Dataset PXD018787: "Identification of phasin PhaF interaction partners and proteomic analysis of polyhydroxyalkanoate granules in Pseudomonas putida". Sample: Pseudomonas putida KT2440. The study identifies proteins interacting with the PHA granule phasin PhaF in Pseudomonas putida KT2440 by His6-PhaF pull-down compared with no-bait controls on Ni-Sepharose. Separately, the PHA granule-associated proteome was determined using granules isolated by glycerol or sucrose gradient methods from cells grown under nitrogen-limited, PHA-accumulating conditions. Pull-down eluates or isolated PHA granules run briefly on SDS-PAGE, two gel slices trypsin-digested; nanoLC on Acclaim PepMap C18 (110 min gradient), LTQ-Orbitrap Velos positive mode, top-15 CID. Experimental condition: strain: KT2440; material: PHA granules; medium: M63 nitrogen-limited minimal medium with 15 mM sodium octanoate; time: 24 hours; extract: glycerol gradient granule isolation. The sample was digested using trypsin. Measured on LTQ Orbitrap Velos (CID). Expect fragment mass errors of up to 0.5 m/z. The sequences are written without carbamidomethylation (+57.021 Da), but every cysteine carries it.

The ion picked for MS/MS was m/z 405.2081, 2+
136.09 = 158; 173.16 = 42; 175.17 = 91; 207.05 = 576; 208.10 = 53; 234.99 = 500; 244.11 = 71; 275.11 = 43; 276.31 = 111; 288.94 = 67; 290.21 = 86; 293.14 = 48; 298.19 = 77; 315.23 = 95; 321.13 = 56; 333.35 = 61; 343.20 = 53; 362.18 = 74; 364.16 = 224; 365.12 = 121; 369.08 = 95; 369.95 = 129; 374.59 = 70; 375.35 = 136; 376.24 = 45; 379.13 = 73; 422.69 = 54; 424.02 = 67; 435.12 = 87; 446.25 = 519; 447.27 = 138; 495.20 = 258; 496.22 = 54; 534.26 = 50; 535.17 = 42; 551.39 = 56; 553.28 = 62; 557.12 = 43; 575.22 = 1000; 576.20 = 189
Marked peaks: imm. Y 136.09, y_1 175.17, a_2 207.05, b_2 234.99, y_2 276.31, b_3 364.16, y_6^2 369.95, y_3 375.35, y_3 isotope 376.24, b_4 435.12, y_4 446.25, y_4 isotope 447.27, b_5 534.26, y_5 575.22, y_5 isotope 576.20
Interpretation: AYEAVTR
Probability: 0.99
Also possible: none
Theoretical neutral mass: 808.4079 Da; Matched intensity: 68%; Backbone bonds with an ion: 6 of 6; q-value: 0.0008; Source protein: Periplasmic chaperone PpiD (PP_2304, Q88KI6); Protein positions: 529-535; Taxon: Pseudomonas putida; Neutral mass: 808.402 Da; Order not shown by the fragments: none